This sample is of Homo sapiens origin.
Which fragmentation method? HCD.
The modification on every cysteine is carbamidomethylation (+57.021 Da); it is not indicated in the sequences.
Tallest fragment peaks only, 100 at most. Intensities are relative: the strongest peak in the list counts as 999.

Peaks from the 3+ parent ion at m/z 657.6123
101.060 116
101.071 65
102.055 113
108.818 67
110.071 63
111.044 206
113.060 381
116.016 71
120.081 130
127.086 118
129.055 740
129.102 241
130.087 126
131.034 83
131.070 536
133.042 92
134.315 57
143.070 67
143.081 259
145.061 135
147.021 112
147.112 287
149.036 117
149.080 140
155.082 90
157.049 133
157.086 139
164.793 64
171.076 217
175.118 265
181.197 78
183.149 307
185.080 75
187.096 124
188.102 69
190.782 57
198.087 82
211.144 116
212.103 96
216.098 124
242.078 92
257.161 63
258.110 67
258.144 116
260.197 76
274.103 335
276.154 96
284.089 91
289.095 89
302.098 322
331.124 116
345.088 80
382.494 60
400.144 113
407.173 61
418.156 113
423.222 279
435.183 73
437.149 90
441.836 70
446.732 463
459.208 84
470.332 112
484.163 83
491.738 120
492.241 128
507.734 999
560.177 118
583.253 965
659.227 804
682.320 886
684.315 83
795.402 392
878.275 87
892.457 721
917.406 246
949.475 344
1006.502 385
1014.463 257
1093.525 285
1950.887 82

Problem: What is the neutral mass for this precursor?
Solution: 1969.815 Da, which is the difference m/z − 1.00728 multiplied by 3.

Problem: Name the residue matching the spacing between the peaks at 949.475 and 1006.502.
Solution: That is a gap of 57.027, so it matches glycine (G) (residue mass 57.021).

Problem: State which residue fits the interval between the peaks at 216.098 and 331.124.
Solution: gap=115.026; residue=aspartate (D); residue mass=115.027

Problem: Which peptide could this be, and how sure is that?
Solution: GGTDSCQGDSGGPLVCFEK
ID confidence: very high

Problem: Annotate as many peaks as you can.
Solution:
| m/z | ion |
|---|---|
| 101.071 | Imm-Q |
| 102.055 | Imm-E |
| 120.081 | Imm-F |
| 129.102 | y1-H2O |
| 130.087 | y1-NH3 |
| 133.042 | Imm-C(cam) |
| 147.112 | y1 |
| 188.102 | a3 |
| 198.087 | b3-H2O |
| 212.103 | GGP internal |
| 216.098 | b3 |
| 258.144 | y2-H2O |
| 274.103 | GTD internal |
| 276.154 | y2 |
| 331.124 | b4 |
| 400.144 | b5-H2O |
| 407.173 | VCF internal |
| 418.156 | b5 |
| 423.222 | y3 |
| 437.149 | CFE internal |
| 446.732 | y7^2 |
| 560.177 | b6-H2O |
| 583.253 | y4 |
| 682.320 | y5 |
| 795.402 | y6 |
| 892.457 | y7 |
| 949.475 | y8 |
| 1006.502 | y9 |
| 1093.525 | y10 |

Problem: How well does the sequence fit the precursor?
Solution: Computed m/z 657.6121, giving +0.2 ppm error.

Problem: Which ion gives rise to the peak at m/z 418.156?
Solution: m/z 418.156 represents b5, namely the first 5 residues (GGTDS), charge 1+.

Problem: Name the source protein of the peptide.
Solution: Plasminogen (PLG, P00747), residues 751 to 769.

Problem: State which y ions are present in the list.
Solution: y1, y2, y3, y4, y5, y6, y7, y8, y9 and y10.